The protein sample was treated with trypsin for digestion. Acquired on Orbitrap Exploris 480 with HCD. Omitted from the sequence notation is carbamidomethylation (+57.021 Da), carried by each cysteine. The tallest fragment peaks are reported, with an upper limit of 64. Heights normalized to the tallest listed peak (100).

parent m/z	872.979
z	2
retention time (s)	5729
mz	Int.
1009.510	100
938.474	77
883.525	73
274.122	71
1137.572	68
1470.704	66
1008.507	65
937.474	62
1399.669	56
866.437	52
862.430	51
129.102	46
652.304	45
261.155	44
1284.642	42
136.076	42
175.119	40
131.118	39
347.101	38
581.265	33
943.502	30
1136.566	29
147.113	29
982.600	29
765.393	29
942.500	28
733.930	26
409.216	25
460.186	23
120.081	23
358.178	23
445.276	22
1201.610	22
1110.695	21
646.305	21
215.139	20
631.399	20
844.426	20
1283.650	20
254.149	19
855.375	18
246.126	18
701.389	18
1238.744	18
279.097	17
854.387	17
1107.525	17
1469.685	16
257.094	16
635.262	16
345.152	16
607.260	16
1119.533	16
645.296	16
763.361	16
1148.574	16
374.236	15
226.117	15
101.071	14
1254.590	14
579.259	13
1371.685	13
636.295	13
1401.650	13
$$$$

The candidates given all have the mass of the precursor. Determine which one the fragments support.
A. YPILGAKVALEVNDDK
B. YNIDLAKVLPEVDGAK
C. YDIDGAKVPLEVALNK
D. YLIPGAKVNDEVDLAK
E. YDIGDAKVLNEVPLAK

C, sequence YDIDGAKVPLEVALNK.

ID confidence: secure
Matched peaks: 129.10 -> y1-18, 136.08 -> Y immonium, 147.11 -> y1, 261.16 -> y2, 279.10 -> b2, 374.24 -> y3, 445.28 -> y4, 635.26 -> b6, 733.93 -> y14^2, 763.36 -> b7, 844.43 -> b8-18, 862.43 -> b8, 883.53 -> y8, 982.60 -> y9, 1110.70 -> y10, 1201.61 -> b11, 1238.74 -> y12, 1283.65 -> b12-17
Probably co-isolated: LCADFQAATLAGDYAR, 2+, precursor 871.91. Ions: 175.12 -> y1, 274.12 -> b2, 409.22 -> y3, 460.19 -> b4, 581.27 -> y5, 652.30 -> y6, 765.39 -> y7, 866.44 -> y8, 937.47 -> y9, 1008.51 -> y10, 1136.57 -> y11